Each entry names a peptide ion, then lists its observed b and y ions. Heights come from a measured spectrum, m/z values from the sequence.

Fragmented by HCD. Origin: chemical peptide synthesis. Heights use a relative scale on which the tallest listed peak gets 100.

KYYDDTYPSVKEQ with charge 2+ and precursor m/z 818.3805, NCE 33
147.0764 16 y1
276.1190 14 y2
292.1656 30 b2
404.2140 100 y3
455.2289 19 b3
503.2824 19 y4
570.2559 22 b4
590.3144 8 y5
685.2828 22 b5
687.3672 97 y6
745.3459 30 b12++
786.3304 16 b6
850.4305 14 y7
949.3938 46 b7
951.4782 8 y8
1066.5051 8 y9
1133.4786 14 b9
1181.5321 8 y10
1232.5470 22 b10
1344.5955 11 y11

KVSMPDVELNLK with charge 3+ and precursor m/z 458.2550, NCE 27
147.1128 8 y1
228.1707 5 b2
244.1656 1 y4++
260.1969 9 y2
272.1516 1 b5++
315.2027 5 b3
329.6651 4 b6++
358.2211 5 y6++
374.2398 13 y3
446.2432 56 b4
464.2609 20 y8++
487.3239 61 y4
616.3665 91 y5
658.3229 100 b6
715.4349 29 y6
757.3913 15 b7
830.4618 15 y7
886.4339 4 b8
927.5146 7 y8

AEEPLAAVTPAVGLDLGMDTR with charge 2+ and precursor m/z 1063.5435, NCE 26
611.3035 35 b6
682.3406 35 b7
781.4091 47 b8
882.4567 41 b9
898.9824 47 y18++
977.4720 29 y9
1076.5405 6 y10
1244.6304 100 y12
1345.6780 82 y13
1444.7465 29 y14
1515.7836 29 y15

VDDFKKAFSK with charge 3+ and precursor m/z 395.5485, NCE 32
147.1128 48 y1
215.1026 13 b2
234.1448 68 y2
290.6763 2 y5++
303.1501 4 b5++
330.1296 7 b3
354.7238 11 y6++
381.2133 34 y3
428.2580 63 y7++
452.2504 65 y4
485.7715 29 y8++
543.2849 66 y9++
580.3453 100 y5
708.4403 54 y6
855.5087 14 y7

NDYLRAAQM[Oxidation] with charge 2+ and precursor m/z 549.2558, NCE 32
166.0532 100 y1
230.0771 77 b2
294.1118 16 y2
365.1489 8 y3
393.1405 47 b3
434.7209 1 y7++
436.1860 4 y4
466.7329 1 b8++
506.2245 2 b4
592.2872 49 y5
662.3256 18 b5
705.3712 76 y6
733.3628 13 b6
868.4346 63 y7
932.4584 49 b8
983.4615 14 y8